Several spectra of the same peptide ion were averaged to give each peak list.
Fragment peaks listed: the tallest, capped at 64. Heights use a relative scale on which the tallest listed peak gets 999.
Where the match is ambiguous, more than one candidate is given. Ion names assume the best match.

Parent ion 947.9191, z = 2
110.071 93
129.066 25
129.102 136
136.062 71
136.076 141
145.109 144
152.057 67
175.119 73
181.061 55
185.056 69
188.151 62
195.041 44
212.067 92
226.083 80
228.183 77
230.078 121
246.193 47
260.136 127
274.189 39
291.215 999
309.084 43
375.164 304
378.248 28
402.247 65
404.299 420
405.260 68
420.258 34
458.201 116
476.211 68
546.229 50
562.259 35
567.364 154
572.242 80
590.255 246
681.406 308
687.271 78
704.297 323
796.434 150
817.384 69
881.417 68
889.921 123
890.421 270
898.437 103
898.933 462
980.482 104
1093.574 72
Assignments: 291.215 is y1 +K(+144.10), 404.299 is y2 +I, 567.364 is y3 +Y, 681.406 is y4 +N, 796.434 is y5 +D, 260.136 is b1 +(+144.10)-D, 375.164 is b2 +D, 476.211 is b3 +T, 590.255 is b4 +N, 704.297 is b5 +N, 817.384 is b6 +I, 274.189 is y1-NH3, 980.482 is y7-H3PO4, 1093.574 is y8-H3PO4, 458.201 is b3-H2O, 572.242 is b4-H2O, 687.271 is b5-NH3, 562.259 is a4, 898.933 is precursor-H3PO4^2+, 230.078 is int DN, 136.076 is immonium Y, 145.109 is whole tag
Ranking:
  (+144.10)-DDTNNIS(+79.97)DDNYIK(+144.10), very high
Elemental formula: C70[13C]6H120N19[15N]2O33P; Bonds covered: 11 of 12

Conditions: Biological source: Plasmodium falciparum. Fragmentation by HCD.